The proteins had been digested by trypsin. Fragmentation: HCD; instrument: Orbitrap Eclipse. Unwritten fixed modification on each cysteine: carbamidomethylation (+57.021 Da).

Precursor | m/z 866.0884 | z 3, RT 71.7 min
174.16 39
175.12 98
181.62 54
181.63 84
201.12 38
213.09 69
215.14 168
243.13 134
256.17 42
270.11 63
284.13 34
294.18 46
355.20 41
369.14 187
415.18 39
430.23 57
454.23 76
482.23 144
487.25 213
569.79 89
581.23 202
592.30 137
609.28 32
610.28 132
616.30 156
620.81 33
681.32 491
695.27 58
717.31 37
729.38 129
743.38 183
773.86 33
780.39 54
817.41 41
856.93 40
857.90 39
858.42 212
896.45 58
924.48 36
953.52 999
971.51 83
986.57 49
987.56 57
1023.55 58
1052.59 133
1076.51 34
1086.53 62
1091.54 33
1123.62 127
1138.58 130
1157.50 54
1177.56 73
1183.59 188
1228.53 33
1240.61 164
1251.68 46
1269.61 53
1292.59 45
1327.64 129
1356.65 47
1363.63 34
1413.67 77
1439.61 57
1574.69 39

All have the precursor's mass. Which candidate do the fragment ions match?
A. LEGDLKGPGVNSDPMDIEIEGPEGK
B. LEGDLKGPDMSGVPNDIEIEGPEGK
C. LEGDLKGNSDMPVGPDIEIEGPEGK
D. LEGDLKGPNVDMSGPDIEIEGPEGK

Best fit: D

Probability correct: 0.99
Peaks accounted for:
215.14  a2
243.13  b2
270.11  internal-GPD
284.13  internal-EGP
415.18  b4
430.23  y4
454.23  b9-NH3++
487.25  y5
569.79  b11++
592.30  y11++
616.30  y6
620.81  y12++
729.38  y7
858.42  y8
924.48  b9
971.51  y9
1023.55  b10
1086.53  y10
1091.54  y21++
1138.58  b11
1177.56  y23++
1183.59  y11
1240.61  y12
1269.61  b12
1327.64  y13
1356.65  b13
1413.67  b14